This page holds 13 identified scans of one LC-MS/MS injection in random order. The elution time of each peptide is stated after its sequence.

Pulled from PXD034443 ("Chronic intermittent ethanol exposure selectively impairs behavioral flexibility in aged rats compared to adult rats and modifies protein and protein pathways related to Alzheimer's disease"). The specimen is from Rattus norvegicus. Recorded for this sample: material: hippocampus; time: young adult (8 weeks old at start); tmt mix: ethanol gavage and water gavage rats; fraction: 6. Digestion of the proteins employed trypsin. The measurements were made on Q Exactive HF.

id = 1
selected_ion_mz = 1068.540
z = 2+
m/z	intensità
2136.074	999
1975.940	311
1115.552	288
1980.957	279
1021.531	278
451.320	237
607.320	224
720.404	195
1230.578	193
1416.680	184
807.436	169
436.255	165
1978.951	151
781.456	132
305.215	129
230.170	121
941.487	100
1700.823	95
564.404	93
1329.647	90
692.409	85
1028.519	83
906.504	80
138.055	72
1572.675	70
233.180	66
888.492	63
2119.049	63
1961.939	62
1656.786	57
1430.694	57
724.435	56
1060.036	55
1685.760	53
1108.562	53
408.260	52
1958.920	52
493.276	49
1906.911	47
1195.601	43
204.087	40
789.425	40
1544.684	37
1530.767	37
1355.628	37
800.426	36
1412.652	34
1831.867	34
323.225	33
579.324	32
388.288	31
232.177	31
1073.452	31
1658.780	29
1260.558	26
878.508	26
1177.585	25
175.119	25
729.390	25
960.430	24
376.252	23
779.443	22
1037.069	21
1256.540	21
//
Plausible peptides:
- (tmtpro)-MGNISVDSSC(cam)GC(cam)LK(tmtpro): almost certain, 99%
Assigned peaks: 305.215 is whole tag | 408.260 is a1 | 436.255 is b1 | 451.320 is y1 | 493.276 is b2 | 564.404 is y2 | 579.324 is a3 | 607.320 is b3 | 692.409 is a4 | 720.404 is b4 | 724.435 is y3 | 779.443 is a5 | 781.456 is y4 | 789.425 is b5-H2O | 807.436 is b5 | 878.508 is a6 | 888.492 is b6-H2O | 906.504 is b6 | 941.487 is y5 | 1021.531 is b7 | 1028.519 is y6 | 1060.036 is precursor-NH3++ | 1108.562 is b8 | 1115.552 is y7 | 1177.585 is b9-H2O | 1195.601 is b9 | 1230.578 is y8 | 1329.647 is y9 | 1355.628 is b10 | 1412.652 is b11 | 1416.680 is y10 | 1544.684 is a12 | 1572.675 is b12 | 1685.760 is b13 | 1700.823 is y13 | 2136.074 is precursor
RT (min): 72.2

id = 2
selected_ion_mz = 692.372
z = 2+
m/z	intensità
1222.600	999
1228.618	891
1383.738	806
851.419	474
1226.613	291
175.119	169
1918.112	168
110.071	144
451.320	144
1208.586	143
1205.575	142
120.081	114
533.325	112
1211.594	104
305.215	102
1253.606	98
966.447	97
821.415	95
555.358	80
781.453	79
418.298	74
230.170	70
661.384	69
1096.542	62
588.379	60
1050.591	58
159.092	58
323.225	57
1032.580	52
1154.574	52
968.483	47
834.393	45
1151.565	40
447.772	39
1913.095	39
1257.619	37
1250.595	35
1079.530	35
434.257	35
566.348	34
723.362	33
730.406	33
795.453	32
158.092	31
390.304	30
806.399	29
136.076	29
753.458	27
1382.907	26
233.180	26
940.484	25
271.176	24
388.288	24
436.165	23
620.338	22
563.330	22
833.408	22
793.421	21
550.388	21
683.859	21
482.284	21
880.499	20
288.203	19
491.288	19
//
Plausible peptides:
- (tmtpro)-LDQC(cam)FQLR: almost certain, 99%
Assigned peaks: 120.081 is immonium F | 158.092 is y1-NH3 | 175.119 is y1 | 271.176 is y2-NH3 | 288.203 is y2 | 305.215 is whole tag | 390.304 is a1 | 418.298 is b1 | 436.165 is int(QC(cam)F) | 533.325 is b2 | 563.330 is y4 | 661.384 is b3 | 683.859 is precursor-NH3++ | 723.362 is y5 | 793.421 is a4 | 821.415 is b4 | 834.393 is y6-NH3 | 851.419 is y6 | 940.484 is a5 | 966.447 is y7 | 968.483 is b5 | 1096.542 is b6 | 1383.738 is precursor
RT (min): 72.8

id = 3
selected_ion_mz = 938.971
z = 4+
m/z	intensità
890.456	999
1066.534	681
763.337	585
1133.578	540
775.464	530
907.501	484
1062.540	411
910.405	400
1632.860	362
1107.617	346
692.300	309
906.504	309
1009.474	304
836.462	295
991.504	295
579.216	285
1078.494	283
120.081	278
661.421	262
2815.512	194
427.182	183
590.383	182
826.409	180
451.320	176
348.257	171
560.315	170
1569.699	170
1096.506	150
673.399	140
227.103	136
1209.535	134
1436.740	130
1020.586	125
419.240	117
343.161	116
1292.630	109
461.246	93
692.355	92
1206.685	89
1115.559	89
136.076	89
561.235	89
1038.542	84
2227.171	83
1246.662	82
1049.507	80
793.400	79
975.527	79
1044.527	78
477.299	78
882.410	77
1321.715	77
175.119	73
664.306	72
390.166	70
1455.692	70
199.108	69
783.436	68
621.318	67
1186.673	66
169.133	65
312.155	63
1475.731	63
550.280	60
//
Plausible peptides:
- (tmtpro)-ATIANMC(cam)PEYGATAAFFPVDDVSIAYLVQTGR: almost certain, 99%
Assigned peaks: 120.081 is immonium F | 136.076 is immonium Y | 175.119 is y1 | 199.108 is int(PE-CO) | 227.103 is int(PE) | 312.155 is int(PVD) | 348.257 is a1 | 390.166 is int(PEY) | 427.182 is int(PVDD) | 461.246 is y4 | 477.299 is b2 | 560.315 is y5 | 590.383 is b3 | 661.421 is b4 | 673.399 is y6 | 775.464 is b5 | 836.462 is y7 | 906.504 is b6 | 907.501 is y8 | 1020.586 is y9 | 1038.542 is a7 | 1049.507 is b7-NH3 | 1066.534 is b7 | 1107.617 is y10 | 1206.685 is y11 | 1292.630 is b9 | 1321.715 is y12 | 1436.740 is y13 | 1455.692 is b10 | 1632.860 is y15
RT (min): 107.0

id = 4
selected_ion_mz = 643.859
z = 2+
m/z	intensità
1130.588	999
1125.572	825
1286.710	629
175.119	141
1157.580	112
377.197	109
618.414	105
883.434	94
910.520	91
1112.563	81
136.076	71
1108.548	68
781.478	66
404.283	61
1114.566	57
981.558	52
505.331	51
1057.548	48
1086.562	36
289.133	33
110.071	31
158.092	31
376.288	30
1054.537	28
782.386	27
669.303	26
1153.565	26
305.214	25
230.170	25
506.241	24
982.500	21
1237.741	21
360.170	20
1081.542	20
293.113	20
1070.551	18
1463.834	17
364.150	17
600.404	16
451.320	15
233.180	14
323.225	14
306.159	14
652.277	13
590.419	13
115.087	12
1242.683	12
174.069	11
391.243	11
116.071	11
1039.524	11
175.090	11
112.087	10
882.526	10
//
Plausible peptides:
- (tmtpro)-VTIYEAMR: almost certain, 99%
Assigned peaks: 112.087 is immonium R-NH3 | 136.076 is immonium Y | 158.092 is y1-NH3 | 175.119 is y1 | 289.133 is y2-NH3 | 305.214 is whole tag | 306.159 is y2 | 360.170 is y3-NH3 | 364.150 is int(YEA) | 376.288 is a1 | 377.197 is y3 | 404.283 is b1 | 505.331 is b2 | 506.241 is y4 | 590.419 is a3 | 600.404 is b3-H2O | 618.414 is b3 | 652.277 is y5-NH3 | 669.303 is y5 | 781.478 is b4 | 782.386 is y6 | 882.526 is a5 | 883.434 is y7 | 910.520 is b5 | 981.558 is b6 | 1286.710 is precursor
RT (min): 68.9

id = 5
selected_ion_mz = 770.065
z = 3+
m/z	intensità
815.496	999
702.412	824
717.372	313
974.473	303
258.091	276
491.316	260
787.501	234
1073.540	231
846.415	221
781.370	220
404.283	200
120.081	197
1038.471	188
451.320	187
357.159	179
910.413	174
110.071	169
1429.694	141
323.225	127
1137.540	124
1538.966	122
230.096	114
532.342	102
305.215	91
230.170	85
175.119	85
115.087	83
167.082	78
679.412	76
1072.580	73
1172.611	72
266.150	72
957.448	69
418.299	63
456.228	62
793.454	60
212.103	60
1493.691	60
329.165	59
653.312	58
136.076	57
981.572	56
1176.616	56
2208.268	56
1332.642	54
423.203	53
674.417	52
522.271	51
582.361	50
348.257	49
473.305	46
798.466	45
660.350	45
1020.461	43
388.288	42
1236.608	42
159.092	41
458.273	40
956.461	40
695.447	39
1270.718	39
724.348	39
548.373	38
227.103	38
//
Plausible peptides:
- (tmtpro)-VSPNLPC(cam)VVQEGAMVM(ox)TR: almost certain, 99%
Assigned peaks: 175.119 is y1 | 212.103 is y3++ | 230.096 is int(PC(cam)-CO) | 258.091 is int(PC(cam)) | 305.215 is whole tag | 357.159 is int(PC(cam)V) | 404.283 is b1 | 423.203 is y3 | 456.228 is int(PC(cam)VV) | 458.273 is y4-CH4SO | 473.305 is b2-H2O | 491.316 is b2 | 522.271 is y4 | 653.312 is y5 | 660.350 is y6-CH4SO | 674.417 is a4 | 702.412 is b4 | 717.372 is y7-CH4SO | 724.348 is y6 | 781.370 is y7 | 787.501 is a5 | 798.466 is b5-NH3 | 815.496 is b5 | 846.415 is y8-CH4SO | 910.413 is y8 | 974.473 is y9-CH4SO | 1020.461 is y9-H2O | 1038.471 is y9 | 1072.580 is b7 | 1073.540 is y10-CH4SO | 1137.540 is y10 | 1172.611 is y11-CH4SO | 1236.608 is y11 | 1270.718 is b9 | 1332.642 is y12-CH4SO | 1429.694 is y13-CH4SO | 1493.691 is y13
RT (min): 85.7

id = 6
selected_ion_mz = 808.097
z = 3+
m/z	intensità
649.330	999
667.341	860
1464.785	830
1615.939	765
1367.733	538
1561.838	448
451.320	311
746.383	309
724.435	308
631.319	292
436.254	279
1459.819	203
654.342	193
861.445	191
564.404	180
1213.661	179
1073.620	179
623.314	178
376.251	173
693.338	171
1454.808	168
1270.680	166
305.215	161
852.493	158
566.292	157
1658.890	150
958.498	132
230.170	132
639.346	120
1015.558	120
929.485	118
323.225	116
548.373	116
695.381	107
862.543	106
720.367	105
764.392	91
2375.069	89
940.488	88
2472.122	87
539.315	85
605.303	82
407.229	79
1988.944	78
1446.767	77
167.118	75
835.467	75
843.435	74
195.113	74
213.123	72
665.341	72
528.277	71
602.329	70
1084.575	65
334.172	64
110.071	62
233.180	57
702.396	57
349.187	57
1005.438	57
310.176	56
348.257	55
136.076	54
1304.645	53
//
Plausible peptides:
- (tmtpro)-C(cam)TTPPPPPGPTYQC(cam)LK(tmtpro): almost certain, 99%
Assigned peaks: 136.076 is immonium Y | 167.118 is int(PP-CO) | 195.113 is int(PP) | 305.215 is whole tag | 349.187 is int(PPPG) | 451.320 is y1 | 564.404 is y2 | 566.292 is b2 | 639.346 is a3 | 649.330 is b3-H2O | 667.341 is b3 | 724.435 is y3 | 746.383 is b4-H2O | 764.392 is b4 | 835.467 is y4-NH3 | 843.435 is b5-H2O | 852.493 is y4 | 861.445 is b5 | 940.488 is b6-H2O | 958.498 is b6 | 1015.558 is y5 | 1213.661 is y7 | 1270.680 is y8 | 1367.733 is y9 | 1446.767 is y10-H2O | 1464.785 is y10 | 1561.838 is y11 | 1658.890 is y12
RT (min): 69.9

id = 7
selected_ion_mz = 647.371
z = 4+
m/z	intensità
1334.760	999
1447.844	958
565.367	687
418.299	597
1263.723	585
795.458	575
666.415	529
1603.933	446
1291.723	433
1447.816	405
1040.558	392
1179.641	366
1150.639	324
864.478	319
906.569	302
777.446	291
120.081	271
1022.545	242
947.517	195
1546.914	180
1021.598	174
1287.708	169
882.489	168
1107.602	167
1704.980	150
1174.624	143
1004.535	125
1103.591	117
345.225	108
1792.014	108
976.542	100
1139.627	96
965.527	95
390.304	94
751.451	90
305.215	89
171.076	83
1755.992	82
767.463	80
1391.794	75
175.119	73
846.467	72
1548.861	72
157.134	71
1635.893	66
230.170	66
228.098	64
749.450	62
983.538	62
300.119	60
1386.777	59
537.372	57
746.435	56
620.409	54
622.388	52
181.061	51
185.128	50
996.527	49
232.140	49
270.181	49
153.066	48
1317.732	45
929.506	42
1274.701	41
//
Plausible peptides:
- (tmtpro)-LFTESTGVLALEDK(tmtpro)ELGR: almost certain, 99%
Assigned peaks: 120.081 is immonium F | 157.134 is int(LA-CO) | 175.119 is y1 | 185.128 is int(LA) | 232.140 is y2 | 270.181 is int(GVL) | 305.215 is whole tag | 345.225 is y3 | 390.304 is a1 | 418.299 is b1 | 537.372 is a2 | 565.367 is b2 | 666.415 is b3 | 767.463 is a4 | 777.446 is b4-H2O | 795.458 is b4 | 864.478 is b5-H2O | 882.489 is b5 | 906.569 is y5 | 965.527 is b6-H2O | 983.538 is b6 | 1021.598 is y6 | 1022.545 is b7-H2O | 1040.558 is b7 | 1139.627 is b8 | 1150.639 is y7 | 1263.723 is y8 | 1317.732 is y9-NH3 | 1334.760 is y9 | 1447.844 is y10 | 1546.914 is y11 | 1603.933 is y12 | 1704.980 is y13 | 1792.014 is y14
RT (min): 94.7

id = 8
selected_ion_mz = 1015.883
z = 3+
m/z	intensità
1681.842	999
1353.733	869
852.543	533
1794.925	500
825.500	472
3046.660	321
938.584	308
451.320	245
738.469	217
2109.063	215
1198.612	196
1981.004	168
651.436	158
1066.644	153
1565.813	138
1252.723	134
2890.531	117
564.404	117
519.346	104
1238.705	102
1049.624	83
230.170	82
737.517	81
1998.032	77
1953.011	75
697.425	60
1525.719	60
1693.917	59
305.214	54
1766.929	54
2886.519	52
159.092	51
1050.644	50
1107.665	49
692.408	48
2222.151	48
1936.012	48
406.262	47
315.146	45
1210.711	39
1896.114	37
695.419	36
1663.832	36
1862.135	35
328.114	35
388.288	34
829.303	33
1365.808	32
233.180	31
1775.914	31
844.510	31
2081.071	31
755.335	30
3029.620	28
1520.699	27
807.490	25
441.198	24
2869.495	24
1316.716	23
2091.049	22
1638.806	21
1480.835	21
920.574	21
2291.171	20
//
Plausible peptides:
- (tmtpro)-K(tmtpro)DPTGMDPDDIWQLSSSLK(tmtpro): almost certain, 99%
Assigned peaks: 159.092 is immonium W | 305.214 is whole tag | 315.146 is int(WQ) | 328.114 is int(DPD) | 441.198 is int(PDDI) | 451.320 is y1 | 564.404 is y2 | 651.436 is y3 | 737.517 is b1 | 738.469 is y4 | 755.335 is int(PDDIWQ) | 807.490 is y5-H2O | 825.500 is y5 | 852.543 is b2 | 920.574 is y6-H2O | 938.584 is y6 | 1049.624 is y7-NH3 | 1050.644 is b4 | 1066.644 is y7 | 1107.665 is b5 | 1210.711 is a6 | 1238.705 is b6 | 1252.723 is y8 | 1353.733 is b7 | 1365.808 is y9 | 1480.835 is y10 | 1565.813 is b9 | 1775.914 is b11-H2O | 2091.049 is b13-NH3 | 2291.171 is b15-NH3
RT (min): 97.2

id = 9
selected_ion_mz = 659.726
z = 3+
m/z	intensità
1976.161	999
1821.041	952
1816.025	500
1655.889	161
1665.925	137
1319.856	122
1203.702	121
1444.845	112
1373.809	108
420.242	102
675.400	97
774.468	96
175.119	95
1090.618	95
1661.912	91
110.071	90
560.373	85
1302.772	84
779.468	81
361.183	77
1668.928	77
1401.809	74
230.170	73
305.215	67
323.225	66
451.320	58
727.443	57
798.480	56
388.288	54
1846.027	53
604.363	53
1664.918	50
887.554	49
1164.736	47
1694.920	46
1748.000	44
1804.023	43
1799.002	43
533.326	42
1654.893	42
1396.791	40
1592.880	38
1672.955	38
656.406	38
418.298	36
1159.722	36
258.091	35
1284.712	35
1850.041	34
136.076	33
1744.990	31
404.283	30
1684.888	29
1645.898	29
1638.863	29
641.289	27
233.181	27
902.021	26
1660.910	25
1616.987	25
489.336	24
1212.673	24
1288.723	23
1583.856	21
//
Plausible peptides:
- (tmtpro)-DIAAVIK(tmtpro)PAEGER: almost certain, 99%
Assigned peaks: 175.119 is y1 | 305.215 is whole tag | 361.183 is y3 | 420.242 is b1 | 533.326 is b2 | 604.363 is b3 | 641.289 is y6-NH3 | 675.400 is b4 | 774.468 is b5 | 779.468 is y12++ | 887.554 is b6 | 902.021 is b12++ | 1090.618 is y7 | 1203.702 is y8 | 1302.772 is y9 | 1319.856 is b7 | 1373.809 is y10 | 1444.845 is y11 | 1616.987 is b10
RT (min): 68.5

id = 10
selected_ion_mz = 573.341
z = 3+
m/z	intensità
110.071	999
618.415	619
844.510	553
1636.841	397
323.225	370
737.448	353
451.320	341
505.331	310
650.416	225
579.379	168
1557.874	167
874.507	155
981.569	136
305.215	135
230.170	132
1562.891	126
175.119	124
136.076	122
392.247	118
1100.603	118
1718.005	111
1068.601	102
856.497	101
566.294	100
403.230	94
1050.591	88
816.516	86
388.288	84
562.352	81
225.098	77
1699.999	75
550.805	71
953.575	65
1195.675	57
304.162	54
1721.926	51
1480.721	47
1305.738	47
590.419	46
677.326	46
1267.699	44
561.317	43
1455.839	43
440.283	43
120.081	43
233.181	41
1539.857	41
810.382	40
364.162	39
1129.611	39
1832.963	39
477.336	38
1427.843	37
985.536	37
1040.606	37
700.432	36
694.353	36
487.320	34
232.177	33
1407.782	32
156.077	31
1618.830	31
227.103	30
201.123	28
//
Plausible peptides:
- (tmtpro)-SILPEHSAQK(tmtpro): almost certain, 99%
Assigned peaks: 110.071 is immonium H | 225.098 is int(HS) | 227.103 is int(PE) | 305.215 is whole tag | 364.162 is int(PEH) | 392.247 is b1 | 451.320 is y1 | 477.336 is a2 | 487.320 is b2-H2O | 505.331 is b2 | 550.805 is y7++ | 561.317 is b8-H2O++ | 562.352 is y2-NH3 | 579.379 is y2 | 590.419 is a3 | 618.415 is b3 | 650.416 is y3 | 737.448 is y4 | 816.516 is a5 | 844.510 is b5 | 856.497 is y5-H2O | 874.507 is y5 | 953.575 is a6 | 981.569 is b6 | 985.536 is y6-H2O | 1040.606 is a7 | 1050.591 is b7-H2O | 1068.601 is b7 | 1100.603 is y7 | 1195.675 is y8-H2O | 1267.699 is b9 | 1718.005 is precursor
RT (min): 46.7

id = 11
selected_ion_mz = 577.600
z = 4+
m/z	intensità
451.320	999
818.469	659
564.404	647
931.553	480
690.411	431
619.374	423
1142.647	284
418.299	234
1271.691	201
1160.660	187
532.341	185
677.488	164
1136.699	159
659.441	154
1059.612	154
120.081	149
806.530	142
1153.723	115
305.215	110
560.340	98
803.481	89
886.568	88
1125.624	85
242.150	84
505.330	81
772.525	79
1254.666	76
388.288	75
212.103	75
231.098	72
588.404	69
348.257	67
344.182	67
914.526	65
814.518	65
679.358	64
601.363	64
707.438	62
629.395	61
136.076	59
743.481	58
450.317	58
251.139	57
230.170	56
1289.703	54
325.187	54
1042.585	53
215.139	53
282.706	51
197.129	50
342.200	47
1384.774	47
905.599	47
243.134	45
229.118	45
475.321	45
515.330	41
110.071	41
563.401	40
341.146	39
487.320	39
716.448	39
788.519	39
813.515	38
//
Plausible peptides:
- (tmtpro)-ISNAQLQTELVEILK(tmtpro): almost certain, 99%
Assigned peaks: 215.139 is int(EL-CO) | 229.118 is int(VE) | 231.098 is int(TE) | 242.150 is int(QL) | 243.134 is int(EL) | 282.706 is y2++ | 305.215 is whole tag | 342.200 is int(ELV) | 344.182 is int(TEL) | 418.299 is b1 | 451.320 is y1 | 487.320 is b2-H2O | 505.330 is b2 | 564.404 is y2 | 601.363 is b3-H2O | 619.374 is b3 | 677.488 is y3 | 690.411 is b4 | 788.519 is y4-H2O | 806.530 is y4 | 818.469 is b5 | 905.599 is y5 | 914.526 is b6-NH3 | 931.553 is b6 | 1042.585 is b7-NH3 | 1059.612 is b7 | 1142.647 is b8-H2O | 1160.660 is b8 | 1271.691 is b9-H2O | 1289.703 is b9 | 1384.774 is b10-H2O
RT (min): 105.5

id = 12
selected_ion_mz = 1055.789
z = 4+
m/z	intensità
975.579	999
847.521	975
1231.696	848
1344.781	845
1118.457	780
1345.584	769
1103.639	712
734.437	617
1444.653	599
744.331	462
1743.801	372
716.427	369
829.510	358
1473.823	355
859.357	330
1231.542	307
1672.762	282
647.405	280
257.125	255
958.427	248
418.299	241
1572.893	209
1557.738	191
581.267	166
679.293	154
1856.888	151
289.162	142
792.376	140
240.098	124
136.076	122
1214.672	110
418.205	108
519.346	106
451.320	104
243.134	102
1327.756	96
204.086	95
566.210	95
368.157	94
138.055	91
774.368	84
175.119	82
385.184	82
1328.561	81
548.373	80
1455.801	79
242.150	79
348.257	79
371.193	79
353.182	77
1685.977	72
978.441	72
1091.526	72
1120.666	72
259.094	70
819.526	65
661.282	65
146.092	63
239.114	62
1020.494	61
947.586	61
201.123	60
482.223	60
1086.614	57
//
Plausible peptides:
- (tmtpro)-ITQSLQQQLEVISGYEELLADIVNLC(cam)VDYYENR: almost certain, 99%
Assigned peaks: 136.076 is immonium Y | 175.119 is y1 | 201.123 is int(SL) | 242.150 is int(LQ) | 243.134 is int(LE) | 257.125 is int(QQ) | 259.094 is int(EE) | 289.162 is y2 | 353.182 is int(QLE-H2O) | 371.193 is int(QLE) | 385.184 is int(QQQ) | 418.205 is y3 | 418.299 is b1 | 519.346 is b2 | 581.267 is y4 | 647.405 is b3 | 716.427 is b4-H2O | 734.437 is b4 | 744.331 is y5 | 819.526 is a5 | 829.510 is b5-H2O | 847.521 is b5 | 859.357 is y6 | 947.586 is a6 | 958.427 is y7 | 975.579 is b6 | 1086.614 is b7-NH3 | 1103.639 is b7 | 1118.457 is y8 | 1214.672 is b8-NH3 | 1231.542 is y9 | 1231.696 is b8 | 1327.756 is b9-NH3 | 1328.561 is y10-NH3 | 1344.781 is b9 | 1345.584 is y10 | 1444.653 is y11 | 1455.801 is b10-H2O | 1473.823 is b10 | 1557.738 is y12 | 1572.893 is b11 | 1672.762 is y13 | 1685.977 is b12 | 1743.801 is y14 | 1856.888 is y15
RT (min): 109.7

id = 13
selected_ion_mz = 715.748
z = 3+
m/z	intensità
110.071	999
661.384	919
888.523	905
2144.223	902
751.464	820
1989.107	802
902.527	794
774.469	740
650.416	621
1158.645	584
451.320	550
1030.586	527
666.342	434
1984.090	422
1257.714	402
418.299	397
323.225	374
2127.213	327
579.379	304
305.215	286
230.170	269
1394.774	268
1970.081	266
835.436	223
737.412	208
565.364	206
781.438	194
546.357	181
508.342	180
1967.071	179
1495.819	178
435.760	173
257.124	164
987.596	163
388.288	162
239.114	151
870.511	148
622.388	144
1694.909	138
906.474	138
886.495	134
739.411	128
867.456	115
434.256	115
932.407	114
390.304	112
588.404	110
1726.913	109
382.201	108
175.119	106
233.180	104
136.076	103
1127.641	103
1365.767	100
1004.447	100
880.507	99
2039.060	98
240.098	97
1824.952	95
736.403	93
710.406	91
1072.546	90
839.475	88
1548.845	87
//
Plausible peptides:
- (tmtpro)-LQDLQQQVHTAQK(tmtpro): almost certain, 99%
Assigned peaks: 110.071 is immonium H | 239.114 is int(HT) | 257.124 is int(QQ) | 305.215 is whole tag | 390.304 is a1 | 418.299 is b1 | 435.760 is y5-H2O++ | 451.320 is y1 | 546.357 is b2 | 579.379 is y2 | 650.416 is y3 | 661.384 is b3 | 739.411 is b10-H2O++ | 751.464 is y4 | 774.469 is b4 | 870.511 is y5-H2O | 888.523 is y5 | 902.527 is b5 | 987.596 is y6 | 1030.586 is b6 | 1158.645 is b7 | 1257.714 is b8 | 1394.774 is b9 | 1495.819 is b10 | 1548.845 is b11-H2O | 1694.909 is b12
RT (min): 59.4